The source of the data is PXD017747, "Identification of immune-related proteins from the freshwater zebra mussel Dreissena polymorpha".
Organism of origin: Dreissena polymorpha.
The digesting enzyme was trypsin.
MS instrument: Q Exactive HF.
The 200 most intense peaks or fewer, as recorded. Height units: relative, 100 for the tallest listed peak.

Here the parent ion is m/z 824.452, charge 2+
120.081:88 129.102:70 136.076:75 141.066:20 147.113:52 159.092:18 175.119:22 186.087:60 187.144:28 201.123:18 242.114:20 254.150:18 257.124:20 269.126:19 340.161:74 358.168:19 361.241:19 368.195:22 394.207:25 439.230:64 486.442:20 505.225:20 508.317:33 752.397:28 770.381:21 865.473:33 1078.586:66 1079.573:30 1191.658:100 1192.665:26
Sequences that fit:
1. GGAATVINVLDEFITK: 99%
Calculated monoisotopic mass: 1646.8879 Da
Bonds covered: 10 of 15
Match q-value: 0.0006
Taxon: Dreissena polymorpha
Precursor neutral mass: 1646.889 Da
Order not shown by the fragments: G1-A3, N8-V9, D11-E12, I14-T15
Interpreted peaks:
immonium F: 120.08
y1-H2O: 129.10
y1: 147.11
b3: 186.09
internal TV: 201.12
b4: 257.12
b5-H2O: 340.16
b5: 358.17
y3: 361.24
b6-H2O: 439.23
y4: 508.32
y6: 752.40
y7: 865.47
y9: 1078.59
y10: 1191.66
y10 iso1: 1192.67